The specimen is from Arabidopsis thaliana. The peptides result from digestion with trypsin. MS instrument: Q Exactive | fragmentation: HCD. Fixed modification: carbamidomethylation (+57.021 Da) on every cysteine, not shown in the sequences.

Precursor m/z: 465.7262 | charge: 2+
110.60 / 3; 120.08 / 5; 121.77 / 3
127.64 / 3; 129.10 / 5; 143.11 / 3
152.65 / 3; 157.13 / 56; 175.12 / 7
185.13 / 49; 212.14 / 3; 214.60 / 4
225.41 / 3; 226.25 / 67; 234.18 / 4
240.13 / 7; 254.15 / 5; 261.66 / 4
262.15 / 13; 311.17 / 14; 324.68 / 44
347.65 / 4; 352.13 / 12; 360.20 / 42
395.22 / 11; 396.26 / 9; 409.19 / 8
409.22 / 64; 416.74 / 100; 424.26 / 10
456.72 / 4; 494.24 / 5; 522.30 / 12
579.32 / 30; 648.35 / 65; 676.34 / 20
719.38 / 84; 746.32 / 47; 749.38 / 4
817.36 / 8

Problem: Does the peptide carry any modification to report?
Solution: Yes. Reportable: phosphorylation on S3.

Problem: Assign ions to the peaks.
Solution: y1 at 175.12, y2 at 262.15, y3 at 409.22, y4 at 522.30, y4++ at 261.66, y5 at 579.32, y6 at 746.32, y7 at 817.36, y7++ at 409.19, b2 at 185.13, b3 at 352.13, y6-H3PO4 at 648.35, y6-H3PO4++ at 324.68, y7-H3PO4 at 719.38, y7-H3PO4++ at 360.20, b3-H3PO4 at 254.15, b4-H3PO4 at 311.17, b5-H3PO4 at 424.26, a2 at 157.13, parent-H3PO4++ at 416.74, parent-H2O++ at 456.72, imm(F) at 120.08

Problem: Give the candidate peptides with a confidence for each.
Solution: LAS[+79.9663]GIFSR
ID confidence: 99%

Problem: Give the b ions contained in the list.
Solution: b2 and b3.

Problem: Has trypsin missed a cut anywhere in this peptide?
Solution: No, none.